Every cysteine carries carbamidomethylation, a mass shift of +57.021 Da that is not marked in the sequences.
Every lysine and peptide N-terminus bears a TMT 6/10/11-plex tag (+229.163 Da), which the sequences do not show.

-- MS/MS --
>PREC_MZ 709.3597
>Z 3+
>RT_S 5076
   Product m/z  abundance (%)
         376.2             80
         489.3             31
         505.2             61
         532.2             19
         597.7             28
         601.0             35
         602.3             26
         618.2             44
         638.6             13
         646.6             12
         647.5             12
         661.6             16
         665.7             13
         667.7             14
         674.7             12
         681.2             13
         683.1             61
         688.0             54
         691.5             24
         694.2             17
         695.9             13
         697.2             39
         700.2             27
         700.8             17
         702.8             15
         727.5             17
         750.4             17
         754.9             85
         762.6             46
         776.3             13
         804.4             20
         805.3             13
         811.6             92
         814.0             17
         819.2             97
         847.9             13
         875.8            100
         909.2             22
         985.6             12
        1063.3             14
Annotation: {"376.2": "y1", "505.2": "y2", "618.2": "y3", "804.4": "y4", "661.6": "b10^2", "754.9": "b11^2", "811.6": "b12^2", "875.8": "b13^2", "532.2": "b8^2 or y6^2", "597.7": "y7^2 or b9^2", "1063.3": "b8 or y6", "805.3": "y4 M+1"}
Shortlist:
1. AQEESSAMMQWLEK (0.90)
Mods: only the fixed ones | Monoisotopic mass: 2125.0590 Da | Share of listed intensity explained: 45% | Bond coverage: 4 of 13 | Species: Mus musculus | Neutral mass: 2125.057 Da | Stretches of unproven order: A1-Q10

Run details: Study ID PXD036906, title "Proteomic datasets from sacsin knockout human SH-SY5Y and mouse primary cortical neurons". The specimen is from Mus musculus. Cleaved with trypsin. Spectra were acquired by CID fragmentation. Fragment masses are of low resolution, good to about 0.5 m/z.